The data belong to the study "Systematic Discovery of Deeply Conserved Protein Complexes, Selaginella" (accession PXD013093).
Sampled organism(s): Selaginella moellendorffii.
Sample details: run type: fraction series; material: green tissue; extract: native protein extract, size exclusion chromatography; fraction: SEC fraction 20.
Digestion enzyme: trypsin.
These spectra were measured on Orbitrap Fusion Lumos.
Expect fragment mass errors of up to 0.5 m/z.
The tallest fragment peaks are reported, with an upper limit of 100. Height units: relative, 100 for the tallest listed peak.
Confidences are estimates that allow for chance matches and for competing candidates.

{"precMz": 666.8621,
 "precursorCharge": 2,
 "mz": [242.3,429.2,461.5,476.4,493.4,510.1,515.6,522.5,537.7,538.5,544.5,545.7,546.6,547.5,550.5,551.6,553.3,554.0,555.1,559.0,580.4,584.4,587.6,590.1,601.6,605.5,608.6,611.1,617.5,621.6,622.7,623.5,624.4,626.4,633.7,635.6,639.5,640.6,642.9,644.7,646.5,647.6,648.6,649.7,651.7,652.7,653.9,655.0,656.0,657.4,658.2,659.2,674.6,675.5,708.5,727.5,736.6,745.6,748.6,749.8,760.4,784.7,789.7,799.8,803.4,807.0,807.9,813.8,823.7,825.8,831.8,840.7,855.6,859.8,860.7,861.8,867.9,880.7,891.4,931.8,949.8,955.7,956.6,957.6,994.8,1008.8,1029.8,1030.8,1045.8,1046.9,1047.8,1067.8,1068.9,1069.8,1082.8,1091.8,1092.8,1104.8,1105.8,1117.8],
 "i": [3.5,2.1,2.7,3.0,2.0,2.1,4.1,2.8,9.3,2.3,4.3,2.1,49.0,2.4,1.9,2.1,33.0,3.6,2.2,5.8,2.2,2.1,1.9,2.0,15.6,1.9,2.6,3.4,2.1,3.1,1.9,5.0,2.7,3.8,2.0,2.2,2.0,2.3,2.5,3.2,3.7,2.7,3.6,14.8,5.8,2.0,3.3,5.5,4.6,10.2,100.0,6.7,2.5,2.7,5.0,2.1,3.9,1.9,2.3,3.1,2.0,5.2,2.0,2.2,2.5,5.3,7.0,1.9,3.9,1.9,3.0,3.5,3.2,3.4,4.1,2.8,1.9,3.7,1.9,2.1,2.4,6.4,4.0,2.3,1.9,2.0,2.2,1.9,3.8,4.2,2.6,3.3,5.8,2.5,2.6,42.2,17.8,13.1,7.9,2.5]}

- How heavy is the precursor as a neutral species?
  It comes to 1331.710 Da, via (m/z − 1.00728) × 2.

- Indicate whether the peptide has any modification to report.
  No modifications to list.

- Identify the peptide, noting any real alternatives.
  QLPNGSLFEISK - 95%

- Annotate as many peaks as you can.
  m/z 476.4: y4
m/z 1091.8: y10
m/z 546.6: y10^2
m/z 242.3: b2 +QL
m/z 537.7: y10-H2O^2 or y10-NH3^2
m/z 658.2: parent-H2O^2
m/z 1092.8: y10 isotope

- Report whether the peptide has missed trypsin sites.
  No missed cleavages.

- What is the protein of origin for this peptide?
  enoyl-[acyl-carrier-protein] reductase (NADH) (SELMODRAFT_148643, D8RNK6), residues 147 to 158 (shared; other genes: 1).

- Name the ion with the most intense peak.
  That's parent-H2O^2 at m/z 658.2, in other words the whole peptide after loss of water.